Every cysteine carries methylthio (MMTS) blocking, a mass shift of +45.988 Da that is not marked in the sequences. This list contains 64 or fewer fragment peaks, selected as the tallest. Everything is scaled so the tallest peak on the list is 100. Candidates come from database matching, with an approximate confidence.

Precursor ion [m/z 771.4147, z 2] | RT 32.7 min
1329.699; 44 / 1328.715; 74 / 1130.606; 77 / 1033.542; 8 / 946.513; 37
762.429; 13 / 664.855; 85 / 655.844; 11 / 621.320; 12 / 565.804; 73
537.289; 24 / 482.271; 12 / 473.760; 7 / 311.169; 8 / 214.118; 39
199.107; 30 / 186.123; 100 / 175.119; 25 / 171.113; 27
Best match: NVPTPSPSPKPQHR
Confidence in the match: almost certain, 99%
Precursor error: +2.5 ppm; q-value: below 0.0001; Observed mass: 1540.815 Da
Fragment ions: [(171.11, "int PT-CO"), (175.12, "y1"), (186.12, "a2"), (199.11, "int PT"), (214.12, "b2"), (311.17, "b3"), (473.76, "y8++"), (537.29, "y4"), (565.80, "y10++"), (655.84, "y12-H2O++"), (664.86, "y12++"), (762.43, "y6"), (946.51, "y8"), (1033.54, "y9"), (1130.61, "y10"), (1328.72, "y12")]

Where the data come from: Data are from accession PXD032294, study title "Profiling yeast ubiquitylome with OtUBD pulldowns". The sample is from Saccharomyces cerevisiae. The sample: material: whole cell lysate, affinity pulldown eluate; medium: YPD; time: mid-exponential phase. Protease: trypsin. Source instrument: Q Exactive.